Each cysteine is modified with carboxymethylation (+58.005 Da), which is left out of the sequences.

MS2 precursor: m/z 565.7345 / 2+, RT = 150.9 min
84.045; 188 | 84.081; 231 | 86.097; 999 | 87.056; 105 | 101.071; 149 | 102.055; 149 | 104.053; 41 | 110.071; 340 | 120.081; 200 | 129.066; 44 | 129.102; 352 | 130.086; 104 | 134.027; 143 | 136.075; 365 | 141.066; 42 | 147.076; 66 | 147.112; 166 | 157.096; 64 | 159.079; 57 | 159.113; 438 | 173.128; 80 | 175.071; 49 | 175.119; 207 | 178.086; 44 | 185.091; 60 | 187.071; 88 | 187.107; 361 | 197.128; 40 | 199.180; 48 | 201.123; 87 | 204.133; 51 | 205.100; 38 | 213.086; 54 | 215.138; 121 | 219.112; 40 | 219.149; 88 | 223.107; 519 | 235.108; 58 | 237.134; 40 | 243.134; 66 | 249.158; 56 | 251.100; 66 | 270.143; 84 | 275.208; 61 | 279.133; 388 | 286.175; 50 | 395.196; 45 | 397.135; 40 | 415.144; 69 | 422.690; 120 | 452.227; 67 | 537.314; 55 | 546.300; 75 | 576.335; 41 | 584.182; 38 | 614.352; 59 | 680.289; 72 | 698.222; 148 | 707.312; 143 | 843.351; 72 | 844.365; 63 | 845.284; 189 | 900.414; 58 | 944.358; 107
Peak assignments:
175.119 → y1
584.182 → y4
698.222 → y5
845.284 → y6
944.358 → y7
187.107 → b2
286.175 → b3
159.113 → a2
87.056 → imm N
120.081 → imm F
Assignment: SVVFNCSCR (confident, 99%)
Modifications: only the fixed ones | Theoretical neutral mass: 1129.4532 Da | Mass error: +1.1 ppm | Explained intensity: 22% | Cleavages seen: 5 of 8 | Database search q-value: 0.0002 | Source protein: Signal induced proliferation associated 1 like 1 (SIPA1L1, F7IQG7) | Residues whose order the peaks leave open: S1-V2, C6-C8

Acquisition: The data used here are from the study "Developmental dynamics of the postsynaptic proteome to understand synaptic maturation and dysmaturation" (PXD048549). Species in the dataset: Callithrix jacchus and Mus musculus. Conditions of this sample: health: normal; time: adult; extract: postsynaptic density fraction. The digesting enzyme was trypsin. Data were collected with HCD fragmentation on Q Exactive HF-X.